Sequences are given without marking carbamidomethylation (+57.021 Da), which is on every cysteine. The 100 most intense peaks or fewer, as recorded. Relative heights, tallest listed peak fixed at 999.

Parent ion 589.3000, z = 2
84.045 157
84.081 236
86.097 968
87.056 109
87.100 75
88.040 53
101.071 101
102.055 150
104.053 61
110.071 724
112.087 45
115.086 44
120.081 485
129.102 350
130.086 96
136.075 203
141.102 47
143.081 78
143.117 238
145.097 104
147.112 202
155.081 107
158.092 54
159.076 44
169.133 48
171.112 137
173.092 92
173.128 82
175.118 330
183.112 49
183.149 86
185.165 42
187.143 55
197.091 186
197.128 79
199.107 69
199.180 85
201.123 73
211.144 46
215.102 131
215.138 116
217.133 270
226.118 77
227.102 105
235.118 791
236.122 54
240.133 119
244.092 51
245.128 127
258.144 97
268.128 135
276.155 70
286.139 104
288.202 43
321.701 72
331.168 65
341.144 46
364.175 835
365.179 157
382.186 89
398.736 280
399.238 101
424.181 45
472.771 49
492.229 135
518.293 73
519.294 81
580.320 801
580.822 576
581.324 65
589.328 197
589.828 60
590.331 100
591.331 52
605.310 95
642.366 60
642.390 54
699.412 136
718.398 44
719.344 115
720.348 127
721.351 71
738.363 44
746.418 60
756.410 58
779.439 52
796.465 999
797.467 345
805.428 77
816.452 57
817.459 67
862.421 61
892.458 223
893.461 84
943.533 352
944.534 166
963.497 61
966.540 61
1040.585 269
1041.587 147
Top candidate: [Acetyl]-ATASSLLSEEK
Confidence: very high, 99%
PTMs: acetylation on the N-terminus | Calculated mass: 1176.5874 Da | Mass error: -1.7 ppm | Share of listed intensity explained: 23% | Bond coverage: 8 of 10 | Residues the ladder does not order: A1-T2, S8-E9
Annotation: 84.045 imm. E-H2O, 84.081 imm. K-NH3, 86.097 imm. L/I, 87.100 imm. L/I 13C, 102.055 imm. E, 129.102 y1-H2O, 130.086 y1-NH3, 147.112 y1, 197.091 b2-H2O, 215.102 b2, 258.144 a3, 268.128 b3-H2O, 276.155 y2, 286.139 b3, 492.229 y4, 605.310 y5, 718.398 y6, 805.428 y7, 892.458 y8, 893.461 y8 13C, 963.497 y9
Probably mixed in: HPFPGPGLSIR/2 at m/z 589.33, with 175.118 y1, 235.118 b2, 288.202 y2, 382.186 b3, 642.390 y6, 699.412 y7, 796.465 y8, 943.533 y9, 1040.585 y10

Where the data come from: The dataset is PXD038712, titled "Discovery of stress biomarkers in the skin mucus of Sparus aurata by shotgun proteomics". Biological source: Sparus aurata. Experimental condition: material: skin mucus; treatment: repeated net-handling. Cleavage enzyme: trypsin. Run on Q Exactive.